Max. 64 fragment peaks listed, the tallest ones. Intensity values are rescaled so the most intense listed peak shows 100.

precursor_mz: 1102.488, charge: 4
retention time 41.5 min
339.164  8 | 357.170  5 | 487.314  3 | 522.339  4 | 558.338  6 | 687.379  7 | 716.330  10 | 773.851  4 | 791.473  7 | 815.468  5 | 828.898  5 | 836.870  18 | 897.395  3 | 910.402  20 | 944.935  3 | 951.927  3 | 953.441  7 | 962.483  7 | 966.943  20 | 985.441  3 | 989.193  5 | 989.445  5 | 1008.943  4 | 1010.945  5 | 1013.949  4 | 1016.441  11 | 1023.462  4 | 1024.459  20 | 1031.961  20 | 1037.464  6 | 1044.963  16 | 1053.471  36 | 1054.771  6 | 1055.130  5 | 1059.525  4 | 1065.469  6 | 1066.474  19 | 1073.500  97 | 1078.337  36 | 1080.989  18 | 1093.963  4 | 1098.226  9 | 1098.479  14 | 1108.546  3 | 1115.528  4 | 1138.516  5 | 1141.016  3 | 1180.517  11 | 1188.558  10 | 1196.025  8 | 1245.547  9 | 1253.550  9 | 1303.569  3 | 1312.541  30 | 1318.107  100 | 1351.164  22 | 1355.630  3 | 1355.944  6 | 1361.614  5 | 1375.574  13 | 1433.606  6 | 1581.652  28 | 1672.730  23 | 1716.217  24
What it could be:
1) QVEPPAKKPATPAEDDEDDDIDLFGS[+79.9663]DNEEEDKEAAQLR	fairly high
Elemental formula: C181H281N48O78P
Calculated monoisotopic mass: 4405.9235 Da
Intensity explained: 41%
Cleavages seen: 9 of 38
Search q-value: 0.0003
Source protein: Elongation factor 1-delta (EEF1D, P29692)
Residues: 137-175
Protein's organism: Homo sapiens
Order not shown by the fragments: Q1-E3, P4-L23, F24-S26, N28-E29, E31-D32, A35-R39
Marked peaks: [(339.16, "b3-H2O"), (357.17, "b3"), (522.34, "PPAKK internal"), (558.34, "y5"), (687.38, "y6"), (716.33, "y12(2+)"), (773.85, "y13(2+)"), (815.47, "y7"), (828.90, "b16-H2O(2+)"), (836.87, "y15-H3PO4(2+)"), (910.40, "y16-H3PO4(2+)"), (966.94, "y17-H3PO4(2+)"), (1008.94, "b19-NH3(2+)"), (1024.46, "y18-H3PO4(2+)"), (1059.53, "y9"), (1066.47, "b20-NH3(2+)"), (1080.99, "y19-H3PO4(2+)"), (1098.23, "precursor-NH3(4+)"), (1098.48, "precursor-NH3(4+) isotope"), (1138.52, "y20-H3PO4(2+)"), (1180.52, "b22-NH3(2+)"), (1188.56, "y10"), (1196.03, "y21-H3PO4(2+)"), (1245.55, "b23(2+)"), (1253.55, "y22-H3PO4(2+)"), (1375.57, "y24-H3PO4(2+)"), (1581.65, "y28-H3PO4(2+)"), (1672.73, "y15-H3PO4"), (1716.22, "y31-H3PO4(2+)")]

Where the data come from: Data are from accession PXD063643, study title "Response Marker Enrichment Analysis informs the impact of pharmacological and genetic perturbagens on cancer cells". This sample is of Homo sapiens origin. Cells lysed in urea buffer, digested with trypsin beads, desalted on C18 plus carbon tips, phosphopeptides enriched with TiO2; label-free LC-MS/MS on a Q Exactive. Sample details: strain: P31/FUJ; material: acute myeloid leukaemia cell line cells; health: acute myeloid leukaemia; treatment: cytarabine; dose: 2 µM; time: 24 h; extract: phosphopeptide enrichment (TiO2). The digesting enzyme was trypsin. The data come from Q Exactive.